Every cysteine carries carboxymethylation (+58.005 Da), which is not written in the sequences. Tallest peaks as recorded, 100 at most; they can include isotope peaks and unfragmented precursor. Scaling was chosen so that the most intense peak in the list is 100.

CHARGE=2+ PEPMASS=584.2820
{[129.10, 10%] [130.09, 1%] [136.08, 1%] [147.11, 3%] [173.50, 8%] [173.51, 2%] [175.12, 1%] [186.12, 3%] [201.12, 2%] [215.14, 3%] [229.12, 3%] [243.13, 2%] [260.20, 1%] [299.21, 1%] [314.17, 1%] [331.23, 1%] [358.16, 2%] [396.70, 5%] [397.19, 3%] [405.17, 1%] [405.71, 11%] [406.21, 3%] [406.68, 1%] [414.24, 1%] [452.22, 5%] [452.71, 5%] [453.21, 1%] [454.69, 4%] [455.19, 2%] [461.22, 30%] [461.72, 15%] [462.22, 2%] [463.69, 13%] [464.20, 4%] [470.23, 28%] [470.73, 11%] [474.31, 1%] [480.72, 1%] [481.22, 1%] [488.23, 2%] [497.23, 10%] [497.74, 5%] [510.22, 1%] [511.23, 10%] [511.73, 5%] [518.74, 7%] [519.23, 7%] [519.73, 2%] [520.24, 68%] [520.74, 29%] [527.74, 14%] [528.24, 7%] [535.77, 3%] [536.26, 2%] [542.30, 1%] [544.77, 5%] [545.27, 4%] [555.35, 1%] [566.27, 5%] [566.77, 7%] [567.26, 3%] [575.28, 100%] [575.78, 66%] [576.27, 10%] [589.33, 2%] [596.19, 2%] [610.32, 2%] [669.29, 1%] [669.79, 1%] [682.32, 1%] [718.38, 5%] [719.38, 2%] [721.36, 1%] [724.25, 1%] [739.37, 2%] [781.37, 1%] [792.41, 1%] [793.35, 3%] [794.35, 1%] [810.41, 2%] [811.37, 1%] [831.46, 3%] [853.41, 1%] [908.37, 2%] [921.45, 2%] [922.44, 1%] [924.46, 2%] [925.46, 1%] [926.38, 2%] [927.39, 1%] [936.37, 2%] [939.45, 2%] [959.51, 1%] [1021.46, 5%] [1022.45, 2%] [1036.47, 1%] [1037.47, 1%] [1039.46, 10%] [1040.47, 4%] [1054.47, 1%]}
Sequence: LDEAEQLALK, carrying a calcium ion in place of two protons (+37.947 Da) at an undetermined site - possible; alternatively LDEAEQIALK, carrying a calcium ion in place of two protons (+37.947 Da) at an undetermined site - possible
Leucine and isoleucine cannot be told apart here.
Precursor neutral mass: 1166.549 Da
Annotation (top candidate): y1 = 147.11 | y2 = 260.20 | y3 = 331.23 | y6 = 739.37 | y7 = 810.41 | y7(2+) = 405.71 | y8 = 939.45 | y8(2+) = 470.23 | y9 = 1054.47 | y9(2+) = 527.74 | b2 = 229.12 | b3 = 358.16 | b5 = 596.19 | b6 = 724.25 | b8 = 908.37 | b9 = 1021.46 | y1-18 = 129.10 | y1-17 = 130.09 | y5-17 = 555.35 | y6-18 = 721.36 | y7-18(2+) = 396.70 | y7-17(2+) = 397.19 | y8-18 = 921.45 | y8-18(2+) = 461.22 | y9-18 = 1036.47 | y9-18(2+) = 518.74 | a2 = 201.12 | prec-18(2+) = 575.28 | y7(2+) isotope = 406.21 | y8-18(2+) isotope = 461.72 | y8(2+) isotope = 470.73 | y9(2+) isotope = 528.24 | prec-18(2+) isotope = 575.78 | b9 isotope = 1022.45 | y9-18 isotope = 1037.47

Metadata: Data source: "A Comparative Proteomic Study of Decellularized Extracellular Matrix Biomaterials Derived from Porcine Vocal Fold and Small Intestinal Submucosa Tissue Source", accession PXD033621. Sample from Sus scrofa. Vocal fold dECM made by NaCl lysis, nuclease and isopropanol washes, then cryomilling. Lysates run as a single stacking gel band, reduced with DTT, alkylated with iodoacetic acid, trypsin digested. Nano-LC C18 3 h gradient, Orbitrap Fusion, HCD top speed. Sample details: material: vocal fold; treatment: native (not decellularized). The protein sample was treated with trypsin for digestion. The spectra were recorded on Orbitrap Fusion.